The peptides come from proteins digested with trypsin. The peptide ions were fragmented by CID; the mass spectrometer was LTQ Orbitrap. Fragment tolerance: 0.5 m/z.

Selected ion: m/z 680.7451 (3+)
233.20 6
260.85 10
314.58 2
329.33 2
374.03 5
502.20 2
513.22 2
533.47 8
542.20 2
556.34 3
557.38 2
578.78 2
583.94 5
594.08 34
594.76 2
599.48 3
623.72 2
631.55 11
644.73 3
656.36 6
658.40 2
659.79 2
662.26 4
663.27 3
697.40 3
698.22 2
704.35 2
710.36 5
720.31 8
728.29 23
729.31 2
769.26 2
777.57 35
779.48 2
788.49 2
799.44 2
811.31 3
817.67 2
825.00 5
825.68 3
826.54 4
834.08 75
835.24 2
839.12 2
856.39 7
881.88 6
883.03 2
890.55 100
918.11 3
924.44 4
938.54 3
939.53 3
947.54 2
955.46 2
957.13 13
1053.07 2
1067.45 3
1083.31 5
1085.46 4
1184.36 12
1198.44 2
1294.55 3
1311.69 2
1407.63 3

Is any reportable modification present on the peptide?
No.

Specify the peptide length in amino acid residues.
It contains 17 residues.

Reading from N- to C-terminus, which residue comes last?
K (lysine).

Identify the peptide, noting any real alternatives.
{"FLIINKIDQVKPEELLK": "99%"}

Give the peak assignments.
728.29  y6
856.39  y7
955.46  y8
1083.31  y9
542.20  y9^2
1198.44  y10
656.36  y11^2
720.31  y12^2
777.57  y13^2
834.08  y14^2
890.55  y15^2
594.08  y15^3
631.55  y16^3
260.85  b2
374.03  b3
957.13  b8
1085.46  b9
1184.36  b10
710.36  y6-H2O
1067.45  b9-H2O
533.47  y9-H2O^2 or y9-NH3^2

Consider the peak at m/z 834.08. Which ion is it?
m/z 834.08 is y14^2: the last 14 residues (INKIDQVKPEELLK), charge 2+.

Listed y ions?
y6, y7, y8, y9, y10, y11, y12, y13, y14, y15 and y16.

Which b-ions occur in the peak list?
b2, b3, b8, b9 and b10.

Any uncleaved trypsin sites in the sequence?
Missed cleavage count: 1; located after K6.